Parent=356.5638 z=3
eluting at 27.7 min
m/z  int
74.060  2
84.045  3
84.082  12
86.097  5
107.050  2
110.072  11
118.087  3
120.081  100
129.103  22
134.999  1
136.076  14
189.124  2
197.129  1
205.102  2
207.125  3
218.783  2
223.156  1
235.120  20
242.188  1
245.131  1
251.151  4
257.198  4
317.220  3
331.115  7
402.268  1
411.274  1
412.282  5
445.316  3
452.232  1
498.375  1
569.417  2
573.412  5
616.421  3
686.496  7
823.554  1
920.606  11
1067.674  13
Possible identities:
1. FPHLKKKAV, 99%
Mods: none | Elemental formula: C52H86N14O10 | Matched intensity: 77% | From protein: UDP-N-acetylglucosamine--peptide N-acetylglucosaminyltransferase 110 kDa subunit (OGT, O15294) | Position in protein: 712-720 | Observed mass: 1066.670 Da | Order not fixed by the main ion series: none
Annotation: immonium F (120.081), int(PH) (235.120), precursor (1067.674), immonium K-NH3 (84.082), immonium H (110.072), y(8) (920.606), y(6) (686.496), y(7)^2 (412.282), y(5) (573.412), immonium L/I (86.097), int(HL) (251.151), int(KK) (257.198), y(3) (317.220), int(PH-CO) (207.125), y(1) (118.087), y(4) (445.316), y(2) (189.124), int(LK) (242.188), y(7) (823.554), b(2) (245.131), int(HL-CO) (223.156), int(LKKK) (498.375)

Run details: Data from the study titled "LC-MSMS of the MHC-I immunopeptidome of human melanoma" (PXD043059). Material from Homo sapiens was analysed. Recorded for this sample: extract: MHC class I immunoprecipitated peptides. The experiment did not involve protease digestion of the sample. Acquisition was done on orbitrap.